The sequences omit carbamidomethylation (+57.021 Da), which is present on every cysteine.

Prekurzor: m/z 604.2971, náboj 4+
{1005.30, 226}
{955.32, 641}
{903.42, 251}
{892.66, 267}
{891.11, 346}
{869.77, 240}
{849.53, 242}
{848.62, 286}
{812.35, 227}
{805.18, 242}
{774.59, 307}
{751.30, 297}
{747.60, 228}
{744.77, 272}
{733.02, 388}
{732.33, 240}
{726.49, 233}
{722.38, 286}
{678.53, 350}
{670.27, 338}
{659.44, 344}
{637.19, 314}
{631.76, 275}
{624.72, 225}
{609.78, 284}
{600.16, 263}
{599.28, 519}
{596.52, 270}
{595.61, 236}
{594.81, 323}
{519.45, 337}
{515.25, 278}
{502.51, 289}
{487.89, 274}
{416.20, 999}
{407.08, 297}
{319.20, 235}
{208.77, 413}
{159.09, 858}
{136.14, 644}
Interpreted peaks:
- y3, 319.20
- y4, 416.20
- y4++, 208.77
- y5, 515.25
- y6, 678.53
- y8, 892.66
- y9, 1005.30
- y17++, 955.32
- y18+++, 670.27
- y19+++, 732.33
- y20+++, 751.30
- b3, 407.08
- b14++, 812.35
- y17+++ or b11++, 637.19
- Imm-Y, 136.14
- Imm-W, 159.09
Shortlist:
  YGWVEGDDGRHHLTLYVPSGR (confidence 99%)
Error: +1.2 ppm
Matched intensity: 49%
Bonds covered: 11 of 20
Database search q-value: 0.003
Source protein: Sulfite reductase [NADPH] hemoprotein beta-component (cysI, A9W4X6)
Position in protein: 380-400
Species: Methylorubrum extorquens
Measured neutral mass: 2413.159 Da
Order not fixed by the main ion series: E5-H12, S19-R21

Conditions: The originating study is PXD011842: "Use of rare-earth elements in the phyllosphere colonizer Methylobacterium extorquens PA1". Sample from Methylorubrum extorquens PA1. Conditions of this sample: strain: PA1; material: bacterial cells; setting: in planta (Arabidopsis thaliana phyllosphere). Digestion: trypsin. Recorded with HCD fragmentation (instrument: Orbitrap Fusion). Low-resolution MS/MS; allow 0.5 m/z on fragment masses.